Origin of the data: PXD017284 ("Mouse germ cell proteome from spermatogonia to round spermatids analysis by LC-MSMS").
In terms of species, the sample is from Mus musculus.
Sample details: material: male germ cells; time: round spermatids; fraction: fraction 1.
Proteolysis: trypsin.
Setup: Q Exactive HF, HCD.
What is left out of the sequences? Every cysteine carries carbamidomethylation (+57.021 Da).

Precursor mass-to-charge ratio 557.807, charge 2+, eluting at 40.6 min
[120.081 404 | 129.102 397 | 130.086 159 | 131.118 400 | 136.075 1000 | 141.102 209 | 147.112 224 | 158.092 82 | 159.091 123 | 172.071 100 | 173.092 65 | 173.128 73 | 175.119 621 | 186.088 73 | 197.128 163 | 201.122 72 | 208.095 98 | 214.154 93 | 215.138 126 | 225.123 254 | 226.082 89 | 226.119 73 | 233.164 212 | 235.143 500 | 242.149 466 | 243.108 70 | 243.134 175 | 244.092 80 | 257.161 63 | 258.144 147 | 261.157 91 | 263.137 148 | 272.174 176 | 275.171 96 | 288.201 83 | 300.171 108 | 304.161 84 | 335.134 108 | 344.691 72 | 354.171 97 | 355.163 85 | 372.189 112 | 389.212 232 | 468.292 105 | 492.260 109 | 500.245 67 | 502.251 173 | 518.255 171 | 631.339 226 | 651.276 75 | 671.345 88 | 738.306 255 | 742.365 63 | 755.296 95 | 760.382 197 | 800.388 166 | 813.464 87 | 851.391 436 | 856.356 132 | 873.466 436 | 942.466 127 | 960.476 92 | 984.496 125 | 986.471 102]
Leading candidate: IQLELENQK 0.99
Molecular formula: C48H83N13O17
Share of listed intensity explained: 32%
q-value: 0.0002
Source protein: Zinc finger, B-box domain containing (Zbbx, D3Z5Y6)
Protein's organism: Mus musculus
Measured neutral mass: 1113.599 Da
Residues the ladder does not order: I1-Q2
Labelled peaks: y(1)-H2O (129.102) | y(1)-NH3 (130.086) | y(1) (147.112) | a(2) (214.154) | b(2)-NH3 (225.123) | b(2) (242.149) | y(2)-H2O (257.161) | y(2)-NH3 (258.144) | y(2) (275.171) | y(3)-NH3 (372.189) | y(3) (389.212) | y(8)-H2O^2+ (492.260) | y(4)-H2O (500.245) | y(4) (518.255) | y(5) (631.339) | y(6)-H2O (742.365) | y(6) (760.382) | y(7) (873.466) | y(8)-NH3 (984.496)